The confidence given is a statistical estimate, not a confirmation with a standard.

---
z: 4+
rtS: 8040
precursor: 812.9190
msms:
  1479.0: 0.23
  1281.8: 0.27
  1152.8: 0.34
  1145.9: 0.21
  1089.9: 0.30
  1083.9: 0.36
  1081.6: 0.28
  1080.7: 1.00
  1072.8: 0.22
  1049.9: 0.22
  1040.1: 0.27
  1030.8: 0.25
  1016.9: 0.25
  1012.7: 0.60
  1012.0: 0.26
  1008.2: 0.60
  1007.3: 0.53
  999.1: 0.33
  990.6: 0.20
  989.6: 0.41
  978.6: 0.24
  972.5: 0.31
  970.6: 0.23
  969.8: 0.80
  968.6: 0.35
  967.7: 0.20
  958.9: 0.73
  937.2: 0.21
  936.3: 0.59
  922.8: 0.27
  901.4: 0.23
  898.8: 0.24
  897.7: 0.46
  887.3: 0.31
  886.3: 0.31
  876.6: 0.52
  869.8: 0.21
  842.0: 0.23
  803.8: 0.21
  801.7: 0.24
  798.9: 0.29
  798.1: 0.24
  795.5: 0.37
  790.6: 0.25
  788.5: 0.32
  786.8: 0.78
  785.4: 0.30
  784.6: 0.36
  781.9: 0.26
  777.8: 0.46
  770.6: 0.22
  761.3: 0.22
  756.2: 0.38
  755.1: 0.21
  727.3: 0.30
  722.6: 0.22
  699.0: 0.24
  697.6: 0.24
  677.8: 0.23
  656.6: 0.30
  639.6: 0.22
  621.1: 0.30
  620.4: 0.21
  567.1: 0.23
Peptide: IDDVFNNKHDLAALSYLTFVALDDEGKPK (very high)
Chemical formula: C147H226N36O47; Calculated mass: 3247.6401 Da; Error: +2.1 ppm; Explained intensity: 18%; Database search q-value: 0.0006; Source protein: Thioesterase superfamily protein (NWMN_1816, A0A0H3K973); Organism: Staphylococcus aureus
Peak annotations: b11++ at 656.6, y7 at 788.5, y14++ at 798.9, y15++ at 842.0, y8 at 901.4, y25+++ at 936.3, y18++ at 969.8, y9 at 972.5, y20++ at 1083.9, b19++ at 1089.9

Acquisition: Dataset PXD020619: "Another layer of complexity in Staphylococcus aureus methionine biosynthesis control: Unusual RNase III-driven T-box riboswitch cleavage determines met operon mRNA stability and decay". Organism: Staphylococcus aureus subsp. aureus str. Newman. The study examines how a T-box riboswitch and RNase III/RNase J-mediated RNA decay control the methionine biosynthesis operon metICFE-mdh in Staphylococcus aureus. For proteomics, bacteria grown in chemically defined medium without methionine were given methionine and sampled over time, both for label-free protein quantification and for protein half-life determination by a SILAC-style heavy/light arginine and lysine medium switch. Recorded for this sample: strain: Newman; material: cells; medium: chemically defined medium without methionine; treatment: methionine addition after methionine deprivation; dose: 10 mM methionine; time: 240 min after methionine addition; method: Orbitrap Elite, label-free. The peptides come from proteins digested with trypsin. Precursor fragmentation: CID. Fragment m/z values are accurate only to about 0.5.